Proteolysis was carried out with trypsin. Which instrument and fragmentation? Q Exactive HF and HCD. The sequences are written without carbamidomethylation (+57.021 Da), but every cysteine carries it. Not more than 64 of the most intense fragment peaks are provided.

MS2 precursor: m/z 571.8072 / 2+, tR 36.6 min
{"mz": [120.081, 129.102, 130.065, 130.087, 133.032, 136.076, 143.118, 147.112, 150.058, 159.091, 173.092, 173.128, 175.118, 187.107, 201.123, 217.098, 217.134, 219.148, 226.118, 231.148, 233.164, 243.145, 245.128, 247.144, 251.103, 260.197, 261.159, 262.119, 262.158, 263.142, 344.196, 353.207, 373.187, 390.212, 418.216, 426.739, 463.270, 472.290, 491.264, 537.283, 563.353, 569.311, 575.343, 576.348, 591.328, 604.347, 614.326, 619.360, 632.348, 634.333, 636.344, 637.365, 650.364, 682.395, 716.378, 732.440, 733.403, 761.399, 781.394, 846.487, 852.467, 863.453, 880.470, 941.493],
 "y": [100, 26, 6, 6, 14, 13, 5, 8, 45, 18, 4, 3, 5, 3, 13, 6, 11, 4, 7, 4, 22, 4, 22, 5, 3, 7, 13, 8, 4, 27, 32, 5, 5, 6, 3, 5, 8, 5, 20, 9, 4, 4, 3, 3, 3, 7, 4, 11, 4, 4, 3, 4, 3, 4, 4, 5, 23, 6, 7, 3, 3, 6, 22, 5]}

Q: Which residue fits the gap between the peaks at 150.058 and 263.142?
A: The residue matching the gap of 113.084 is leucine or isoleucine (L/I), residue mass 113.084.

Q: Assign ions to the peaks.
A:
150.06,y(1)
263.14,y(2)
262.12,b(2)
390.21,b(3)
634.33,b(5)
733.40,b(6)
880.47,b(7)
373.19,b(3)-NH3
716.38,b(6)-NH3
344.20,internal-PFV
472.29,internal-KPFV
491.26,internal-PFVF
604.35,internal-PFVFL
120.08,imm F

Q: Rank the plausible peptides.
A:
#1 FNKPFVFLM, 0.99

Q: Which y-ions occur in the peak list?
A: y1 and y2.